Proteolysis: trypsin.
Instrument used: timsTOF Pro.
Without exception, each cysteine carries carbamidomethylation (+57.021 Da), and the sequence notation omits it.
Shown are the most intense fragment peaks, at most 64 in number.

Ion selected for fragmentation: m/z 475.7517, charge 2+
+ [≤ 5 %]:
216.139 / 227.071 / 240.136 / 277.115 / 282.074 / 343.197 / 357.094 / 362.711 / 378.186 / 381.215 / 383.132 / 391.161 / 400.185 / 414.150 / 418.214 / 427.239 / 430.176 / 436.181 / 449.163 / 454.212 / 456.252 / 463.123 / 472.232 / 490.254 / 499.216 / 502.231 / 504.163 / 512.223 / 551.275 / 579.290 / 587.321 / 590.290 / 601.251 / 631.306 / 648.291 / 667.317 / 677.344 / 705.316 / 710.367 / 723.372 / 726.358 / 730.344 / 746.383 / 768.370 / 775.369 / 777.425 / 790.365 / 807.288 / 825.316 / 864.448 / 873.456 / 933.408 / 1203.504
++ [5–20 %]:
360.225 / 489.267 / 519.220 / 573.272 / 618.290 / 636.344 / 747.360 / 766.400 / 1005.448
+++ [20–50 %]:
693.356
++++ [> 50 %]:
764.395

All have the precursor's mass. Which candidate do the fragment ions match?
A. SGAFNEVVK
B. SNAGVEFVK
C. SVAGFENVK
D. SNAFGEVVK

C fits best.

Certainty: near certain, 99%
Fragment annotation:
y3: 360.23
y4: 489.27
y6: 693.36
y7: 764.40
b7: 705.32
y3-NH3: 343.20
y7-H2O: 746.38
y7-NH3: 747.36
b3-H2O: 240.14
b6-H2O: 573.27
internal FEN: 391.16